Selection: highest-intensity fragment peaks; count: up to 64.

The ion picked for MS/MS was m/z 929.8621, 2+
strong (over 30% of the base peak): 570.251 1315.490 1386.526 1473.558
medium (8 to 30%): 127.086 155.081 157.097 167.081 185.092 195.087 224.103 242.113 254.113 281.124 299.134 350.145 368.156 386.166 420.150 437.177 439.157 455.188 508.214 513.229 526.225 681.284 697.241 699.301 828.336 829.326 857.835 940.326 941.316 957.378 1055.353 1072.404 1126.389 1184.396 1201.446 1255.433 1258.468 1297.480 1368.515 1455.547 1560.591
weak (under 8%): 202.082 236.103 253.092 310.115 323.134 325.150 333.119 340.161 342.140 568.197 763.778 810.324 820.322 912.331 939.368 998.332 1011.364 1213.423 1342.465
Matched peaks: y4 (513.229), y5 +G (570.251), y7 +EE (828.336), y8 +E (957.378), y9 +D (1072.404), y10 +E (1201.446), y11 +G (1258.468), y12 +G (1315.490), y13 +A (1386.526), y14 +S (1473.558), y15 +S (1560.591), y16^2 +P (829.326), y17^2 +G (857.835), b3 +SGG (202.082), b4 +P (299.134), b5 +S (386.166), y6-H2O (681.284), y7-H2O (810.324), y8-H2O (939.368), y12-H2O (1297.480), y13-H2O (1368.515), y14-H2O (1455.547), y16-H2O^2 (820.322), b4-H2O (281.124), b5-H2O (368.156), b6-H2O (455.188), b7-H2O (526.225), internal GP-CO (127.086), internal GP (155.081), internal PS-CO (157.097), internal PS-H2O (167.081), internal PS (185.092), internal GH (195.087), internal GPS-H2O (224.103), internal GPS (242.113), internal HD (253.092), internal GHD (310.115), internal EGHD (439.157)
Match: SGGPSSAGGEDEEEGHDEL (confidence 99%)
Mods: none
Calculated monoisotopic mass: 1857.7137 Da
Precursor error: -2.2 ppm
Explained intensity: 72%
Species: Marchantia polymorpha
Measured neutral mass: 1857.710 Da

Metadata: Material from Marchantia polymorpha was analysed. Proteolytic enzyme: trypsin. Fragmentation by HCD; spectra measured on Orbitrap Exploris 480.